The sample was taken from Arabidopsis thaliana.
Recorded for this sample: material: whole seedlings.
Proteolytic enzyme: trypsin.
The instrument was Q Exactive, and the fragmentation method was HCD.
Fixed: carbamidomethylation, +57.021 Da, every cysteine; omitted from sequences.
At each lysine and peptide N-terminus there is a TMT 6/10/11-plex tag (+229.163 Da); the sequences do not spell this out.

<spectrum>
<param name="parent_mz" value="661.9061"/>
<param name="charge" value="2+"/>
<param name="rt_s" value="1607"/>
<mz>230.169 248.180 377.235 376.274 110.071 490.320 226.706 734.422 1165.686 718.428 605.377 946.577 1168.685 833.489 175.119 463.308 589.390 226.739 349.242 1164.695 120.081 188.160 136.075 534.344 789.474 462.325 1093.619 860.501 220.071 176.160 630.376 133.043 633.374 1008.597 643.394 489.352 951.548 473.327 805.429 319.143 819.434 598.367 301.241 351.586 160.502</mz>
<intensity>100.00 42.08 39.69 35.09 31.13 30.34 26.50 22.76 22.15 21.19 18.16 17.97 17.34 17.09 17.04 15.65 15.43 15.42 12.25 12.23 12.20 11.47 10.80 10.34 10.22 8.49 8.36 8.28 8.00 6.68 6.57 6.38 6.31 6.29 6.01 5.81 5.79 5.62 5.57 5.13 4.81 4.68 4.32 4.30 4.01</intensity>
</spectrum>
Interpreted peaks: 230.169 -> tag ion; 377.235 -> b1; 376.274 -> y1; 490.320 -> b2; 734.422 -> y5; 718.428 -> b4; 605.377 -> y4; 946.577 -> y7; 833.489 -> y6; 463.308 -> y2; 589.390 -> b3; 349.242 -> a1; 120.081 -> imm(F); 534.344 -> y3; 789.474 -> b5; 462.325 -> a2; 860.501 -> b6
ID: FIVEAASK (very strong, 99%)
Mods: only the fixed ones
Calculated monoisotopic mass: 1321.8011 Da
Intensity explained: 56%
Bond coverage: 7 of 7
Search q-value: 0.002
Stretches of unproven order: none